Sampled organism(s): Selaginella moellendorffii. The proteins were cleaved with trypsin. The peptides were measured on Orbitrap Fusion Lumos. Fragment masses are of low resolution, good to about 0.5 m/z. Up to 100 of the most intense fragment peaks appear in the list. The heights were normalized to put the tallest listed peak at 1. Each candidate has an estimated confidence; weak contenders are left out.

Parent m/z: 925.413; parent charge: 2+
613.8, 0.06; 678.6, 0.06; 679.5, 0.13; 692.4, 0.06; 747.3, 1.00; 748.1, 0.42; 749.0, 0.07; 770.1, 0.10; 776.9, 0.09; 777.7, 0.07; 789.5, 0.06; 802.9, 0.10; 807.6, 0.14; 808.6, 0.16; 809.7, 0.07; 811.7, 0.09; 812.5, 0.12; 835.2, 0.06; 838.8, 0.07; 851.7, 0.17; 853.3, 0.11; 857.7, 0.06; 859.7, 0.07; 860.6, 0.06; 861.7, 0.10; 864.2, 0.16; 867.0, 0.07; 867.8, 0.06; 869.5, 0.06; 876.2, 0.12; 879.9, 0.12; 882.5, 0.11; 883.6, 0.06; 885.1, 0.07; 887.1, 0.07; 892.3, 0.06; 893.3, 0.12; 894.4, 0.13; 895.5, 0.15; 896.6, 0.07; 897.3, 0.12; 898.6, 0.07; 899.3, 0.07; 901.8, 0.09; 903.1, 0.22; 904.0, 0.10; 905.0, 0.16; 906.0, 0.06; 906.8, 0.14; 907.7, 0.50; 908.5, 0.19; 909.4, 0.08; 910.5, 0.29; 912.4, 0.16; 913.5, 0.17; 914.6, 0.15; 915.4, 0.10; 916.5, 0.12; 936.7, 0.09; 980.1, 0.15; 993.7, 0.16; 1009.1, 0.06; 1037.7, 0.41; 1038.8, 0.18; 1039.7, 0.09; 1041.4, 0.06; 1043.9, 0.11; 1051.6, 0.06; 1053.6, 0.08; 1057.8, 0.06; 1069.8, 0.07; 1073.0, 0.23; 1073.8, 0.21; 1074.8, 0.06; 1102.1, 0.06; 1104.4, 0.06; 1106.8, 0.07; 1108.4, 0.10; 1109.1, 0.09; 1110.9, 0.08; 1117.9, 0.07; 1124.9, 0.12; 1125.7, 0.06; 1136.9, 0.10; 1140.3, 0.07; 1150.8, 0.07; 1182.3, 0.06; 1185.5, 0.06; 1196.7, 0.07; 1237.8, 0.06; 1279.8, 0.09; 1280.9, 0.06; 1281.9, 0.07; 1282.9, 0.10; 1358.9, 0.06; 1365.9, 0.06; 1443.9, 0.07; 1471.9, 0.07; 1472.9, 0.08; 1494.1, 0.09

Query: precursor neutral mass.
It comes to 1848.811 Da, via (m/z − 1.00728) × 2.

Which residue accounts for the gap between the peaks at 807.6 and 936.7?
Observed 129.1, residue mass 129.0, matched to glutamate (E).

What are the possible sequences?
VEQQQEDGEEGELGFR 99%

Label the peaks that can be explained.
y6+ 678.6; y7+ 807.6; y8+ 936.7; y9+ 993.7; y11+ 1237.8; y12+ 1365.9; y13++ 747.3; y14++ 811.7; y15++ 876.2; b7+ 857.7; b13+ 1471.9; y7-H2O+ 789.5; precursor-H2O++ 916.5; b13+ isotope 1472.9